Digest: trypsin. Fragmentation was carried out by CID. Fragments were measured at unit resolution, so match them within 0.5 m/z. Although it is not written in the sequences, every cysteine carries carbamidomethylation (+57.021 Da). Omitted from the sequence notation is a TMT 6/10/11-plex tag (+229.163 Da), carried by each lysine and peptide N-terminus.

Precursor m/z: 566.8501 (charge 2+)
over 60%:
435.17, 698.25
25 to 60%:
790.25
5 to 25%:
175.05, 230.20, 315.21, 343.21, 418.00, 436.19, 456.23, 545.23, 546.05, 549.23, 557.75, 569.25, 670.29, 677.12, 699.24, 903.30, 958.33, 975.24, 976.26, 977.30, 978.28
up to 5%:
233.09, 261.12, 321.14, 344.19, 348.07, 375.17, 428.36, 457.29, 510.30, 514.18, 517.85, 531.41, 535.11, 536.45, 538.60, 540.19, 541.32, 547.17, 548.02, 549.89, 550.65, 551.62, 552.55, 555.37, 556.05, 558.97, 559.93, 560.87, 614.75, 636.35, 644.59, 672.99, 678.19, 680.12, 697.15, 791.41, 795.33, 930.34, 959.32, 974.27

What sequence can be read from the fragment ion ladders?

Given a precursor m/z of 566.8501 and a charge of 2+, the neutral mass equals 1131.686 Da.

The y ions, taken from the C-terminus, build up from water plus a proton (19.018):
y1 175.05: +156.03 = R
y3 435.17: +260.12 = possibly E + M, or F + L/I, or L/I + M(+15.99), or P + Y
y5 677.12: +241.95 = possibly E + L/I, or N + Q
y6 790.25: +113.13 = L/I
Delta (MH+ - last y): 342.44 = L/I with the terminal +229.16

For the b series, read from the N-terminus and start from a proton (1.007):
b1 343.21: +342.20 = L/I with the terminal +229.16
b2 456.23: +113.02 = L/I
b3 569.25: +113.02 = L/I
b4 698.25: +129.00 = E
b5 795.33: +97.08 = P
b6 958.33: +163.00 = Y
Between the last b ion and the whole peptide (MH+ - H2O): 156.35 = R

The peptide assignment is ILLEPYR, for which the calculated mass is 1131.685 Da. The ladders do not distinguish L from I.

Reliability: 0.98
Fragment annotation: y1+ at 175.05; a1+ at 315.21; b1+ at 343.21; y3-NH3+ at 418.00; y3+ at 435.17; y3+ iso1 at 436.19; b2+ at 456.23; b2+ iso1 at 457.29; y4-H2O+ at 546.05; parent-H2O++ at 557.75; b3+ at 569.25; a4+ at 670.29; y5+ at 677.12; y5+ iso1 at 678.19; b4+ at 698.25; b4+ iso1 at 699.24; y6+ at 790.25; y6+ iso1 at 791.41; b5+ at 795.33; a6+ at 930.34; b6+ at 958.33; b6+ iso1 at 959.32